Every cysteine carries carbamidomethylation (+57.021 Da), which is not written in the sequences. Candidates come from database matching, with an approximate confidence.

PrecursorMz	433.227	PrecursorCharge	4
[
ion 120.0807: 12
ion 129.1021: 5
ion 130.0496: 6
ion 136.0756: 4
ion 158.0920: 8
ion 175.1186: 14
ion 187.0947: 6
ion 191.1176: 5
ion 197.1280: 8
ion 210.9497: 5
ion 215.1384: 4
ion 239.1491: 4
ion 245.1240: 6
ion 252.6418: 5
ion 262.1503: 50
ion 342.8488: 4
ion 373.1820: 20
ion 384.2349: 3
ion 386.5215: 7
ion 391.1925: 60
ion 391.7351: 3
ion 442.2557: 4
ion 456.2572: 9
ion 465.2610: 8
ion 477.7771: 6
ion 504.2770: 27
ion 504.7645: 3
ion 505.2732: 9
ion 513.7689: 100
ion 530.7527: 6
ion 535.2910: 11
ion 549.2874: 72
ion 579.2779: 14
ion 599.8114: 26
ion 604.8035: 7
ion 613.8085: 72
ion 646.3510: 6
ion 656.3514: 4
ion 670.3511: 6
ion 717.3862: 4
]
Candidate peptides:
#1 VRQLEREN(+0.98)AELESR, confident, 98%
Elemental formula: C70H120N24O27; Calculated mass: 1728.8755 Da; Explained intensity: 77%; Bonds covered: 9 of 13; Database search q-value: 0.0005; Protein's organism: Homo sapiens; Stretches of unproven order: V1-Q3, L4-R6
What each peak is: 120.0807 -> b_2-17^2; 158.0920 -> y_1-17; 175.1186 -> y_1; 187.0947 -> y_3-18^2; 239.1491 -> b_2-17; 245.1240 -> y_2-17; 252.6418 -> y_4^2; 262.1503 -> y_2; 342.8488 -> b_8^3; 373.1820 -> y_3-18; 384.2349 -> b_3; 391.1925 -> y_3; 391.7351 -> b_6^2; 456.2572 -> b_7^2; 504.2770 -> y_4; 504.7645 -> b_8-18^2; 513.7689 -> b_8^2; 549.2874 -> b_9^2; 604.8035 -> b_10-18^2; 613.8085 -> b_10^2; 670.3511 -> b_11^2

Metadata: Species listed for the study: Homo sapiens and Mus musculus. Proteins were subjected to digestion with trypsin. Source instrument: Q Exactive.